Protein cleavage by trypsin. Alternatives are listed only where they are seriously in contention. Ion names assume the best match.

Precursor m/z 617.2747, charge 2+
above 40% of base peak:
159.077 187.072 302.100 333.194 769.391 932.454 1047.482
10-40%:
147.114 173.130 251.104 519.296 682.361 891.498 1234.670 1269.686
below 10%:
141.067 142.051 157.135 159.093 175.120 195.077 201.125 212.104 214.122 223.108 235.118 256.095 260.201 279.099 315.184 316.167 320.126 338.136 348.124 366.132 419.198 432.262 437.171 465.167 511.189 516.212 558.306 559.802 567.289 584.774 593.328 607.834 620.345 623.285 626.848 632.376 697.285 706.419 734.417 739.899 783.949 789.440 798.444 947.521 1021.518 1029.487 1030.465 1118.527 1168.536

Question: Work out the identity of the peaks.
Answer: 147.114 -> y1 +K, 333.194 -> y2 +W, 432.262 -> y3 +V, 519.296 -> y4 +S, 682.361 -> y5 +Y, 769.391 -> y6 +S, 932.454 -> y7 +Y, 1047.482 -> y8 +D, 1118.527 -> y9 +A, 187.072 -> b2 +N(+0.98)A, 302.100 -> b3 +D, 465.167 -> b4 +Y, 315.184 -> y2-H2O, 316.167 -> y2-NH3, 1029.487 -> y8-H2O, 1030.465 -> y8-NH3, 159.077 -> a2, 437.171 -> a4, 223.108 -> int(YS-CO), 251.104 -> int(YS), 279.099 -> int(DY), 320.126 -> int(SYS-H2O), 338.136 -> int(SYS), 348.124 -> int(DYS-H2O), 366.132 -> int(DYS), 159.093 -> imm W

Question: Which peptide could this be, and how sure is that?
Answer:
  N(+0.98)ADYSYSVWK - 0.99

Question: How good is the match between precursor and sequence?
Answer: Computed m/z 617.2748, giving -0.1 ppm error.

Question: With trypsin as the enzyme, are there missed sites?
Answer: The peptide contains none.

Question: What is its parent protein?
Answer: Complement C5 (C5, P01031), residues 1061 to 1070.

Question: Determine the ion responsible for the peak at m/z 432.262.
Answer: That peak, m/z 432.262, is y3: the last 3 residues (VWK), charge 1+.